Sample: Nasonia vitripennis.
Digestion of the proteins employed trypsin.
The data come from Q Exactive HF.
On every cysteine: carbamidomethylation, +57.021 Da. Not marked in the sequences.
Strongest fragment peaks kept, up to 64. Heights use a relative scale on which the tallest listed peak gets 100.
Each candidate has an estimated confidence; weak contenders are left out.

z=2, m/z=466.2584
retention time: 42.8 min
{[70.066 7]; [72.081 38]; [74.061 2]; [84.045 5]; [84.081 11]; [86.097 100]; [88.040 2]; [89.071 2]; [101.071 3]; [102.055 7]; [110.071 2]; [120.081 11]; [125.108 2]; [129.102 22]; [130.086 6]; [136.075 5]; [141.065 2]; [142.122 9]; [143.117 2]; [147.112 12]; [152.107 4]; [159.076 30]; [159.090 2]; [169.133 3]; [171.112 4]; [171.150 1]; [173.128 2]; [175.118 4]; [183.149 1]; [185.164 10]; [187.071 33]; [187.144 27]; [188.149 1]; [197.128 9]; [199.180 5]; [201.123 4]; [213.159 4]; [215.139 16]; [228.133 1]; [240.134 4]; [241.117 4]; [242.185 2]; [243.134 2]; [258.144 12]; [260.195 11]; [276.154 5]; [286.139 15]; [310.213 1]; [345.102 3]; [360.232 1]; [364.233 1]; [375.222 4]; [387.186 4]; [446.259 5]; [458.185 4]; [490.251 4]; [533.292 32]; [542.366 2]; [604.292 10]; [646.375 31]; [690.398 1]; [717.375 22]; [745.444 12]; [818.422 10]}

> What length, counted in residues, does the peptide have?
It contains 9 residues.

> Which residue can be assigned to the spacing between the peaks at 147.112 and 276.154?
The difference is 129.042, which corresponds to glutamate (E), residue mass 129.043.

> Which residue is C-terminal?
Lysine (K).

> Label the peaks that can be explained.
mz,ion
147.112,y1+
276.154,y2+
446.259,y4+
533.292,y5+
646.375,y6+
745.444,y7+
187.071,b2+
286.139,b3+
129.102,y1-H2O+
130.086,y1-NH3+
88.040,a1+
159.076,a2+
258.144,a3+
143.117,int AV-CO
171.112,int AV
173.128,int IS-CO
185.164,int VI-CO
201.123,int IS
213.159,int VI
215.139,int LE-CO
243.134,int LE
387.186,int SGLE
72.081,immonium V
84.045,immonium E-H2O
84.081,immonium K-NH3
86.097,immonium L/I
102.055,immonium E

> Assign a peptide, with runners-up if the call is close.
{"DAVISGLEK": "95%"}

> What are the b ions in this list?
b2 and b3.

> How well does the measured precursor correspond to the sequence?
Error 0.0 ppm vs. calculated m/z 466.2584.